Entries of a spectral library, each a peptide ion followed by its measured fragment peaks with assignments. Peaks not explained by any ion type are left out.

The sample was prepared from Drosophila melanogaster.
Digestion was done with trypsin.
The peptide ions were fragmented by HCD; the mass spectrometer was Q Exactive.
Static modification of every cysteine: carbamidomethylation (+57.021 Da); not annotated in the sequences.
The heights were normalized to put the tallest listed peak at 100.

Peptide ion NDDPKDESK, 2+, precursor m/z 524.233
<peaks>
102.055:11 immonium E
129.102:100 y1-H2O
130.087:32 y1-NH3
147.113:47 y1
202.083:13 a2
213.050:11 b2-NH3
216.135:18 y2-H2O
217.082:10 internal ES
226.155:26 internal PK
230.077:26 b2
234.145:48 y2
245.076:11 internal DE
341.180:19 internal DPK
345.177:21 y3-H2O
352.184:21 y6 2+
363.186:8 y3
470.227:10 internal PKDE
478.212:32 y4
606.311:27 y5
703.364:43 y6
</peaks>
ID confidence: confident, 99%

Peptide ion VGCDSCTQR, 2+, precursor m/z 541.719
<peaks>
101.071:13 immonium Q
129.103:86 a2
133.043:69 immonium C(cam)
157.097:23 b2
158.092:11 y1-NH3
175.119:68 y1
218.060:11 internal GC
230.114:15 internal TQ
286.149:15 y2-NH3
303.178:14 y2
363.097:11 internal CDS
404.226:26 y3
564.255:23 y4
651.288:100 y5
766.316:67 y6
926.347:22 y7
983.367:75 y8
</peaks>
ID confidence: confident, 99%